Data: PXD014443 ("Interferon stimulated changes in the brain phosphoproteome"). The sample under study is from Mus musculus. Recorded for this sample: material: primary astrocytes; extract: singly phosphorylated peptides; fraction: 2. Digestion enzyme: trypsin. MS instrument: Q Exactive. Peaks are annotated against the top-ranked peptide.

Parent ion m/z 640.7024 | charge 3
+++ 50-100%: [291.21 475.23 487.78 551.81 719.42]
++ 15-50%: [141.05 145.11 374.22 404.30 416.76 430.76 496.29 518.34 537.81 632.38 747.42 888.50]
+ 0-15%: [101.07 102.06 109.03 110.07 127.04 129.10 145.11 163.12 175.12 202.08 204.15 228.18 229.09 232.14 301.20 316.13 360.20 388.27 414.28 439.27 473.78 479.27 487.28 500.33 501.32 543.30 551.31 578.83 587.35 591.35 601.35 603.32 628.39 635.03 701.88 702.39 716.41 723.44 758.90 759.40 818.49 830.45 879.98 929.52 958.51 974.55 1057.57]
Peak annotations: 291.21 (y1) | 404.30 (y2) | 518.34 (y3) | 632.38 (y4) | 719.42 (y5) | 818.49 (y6) | 723.44 (y10 2+) | 232.14 (b1) | 360.20 (b2) | 475.23 (b3) | 747.42 (b4) | 374.22 (b4 2+) | 430.76 (b5 2+) | 974.55 (b6) | 487.78 (b6 2+) | 551.81 (b7 2+) | 601.35 (b8 2+) | 701.88 (b10 2+) | 758.90 (b11 2+) | 500.33 (y3-H2O) | 501.32 (y3-NH3) | 702.39 (y5-NH3) | 929.52 (y7-NH3) | 479.27 (b6-NH3 2+) | 543.30 (b7-NH3 2+) | 204.15 (a1) | 635.03 (precursor-NH3 3+) | 202.08 (internal-SN) | 229.09 (internal-NN) | 316.13 (internal-SNN) | 628.39 (internal-K[+144.1021]LNQ) | 101.07 (Q immonium) | 145.11 (intact tag) | 759.40 (b11 2+ M+1)
Peptide call: [+144.1021]-SQDK[+144.1021]LNQVSNNIK[+144.1021] 0.99
Modified residues: an iTRAQ 4-plex tag on the N-terminus, an iTRAQ 4-plex tag on K4 and an iTRAQ 4-plex tag on K13
Elemental formula: C73[13C]9H142N23[15N]3O26
Theoretical neutral mass: 1919.0802 Da
Precursor error: +2.7 ppm
Bonds covered: 12 of 12
From protein: Very-long-chain 3-oxoacyl-CoA reductase (Hsd17b12, O70503)
Organism: Mus musculus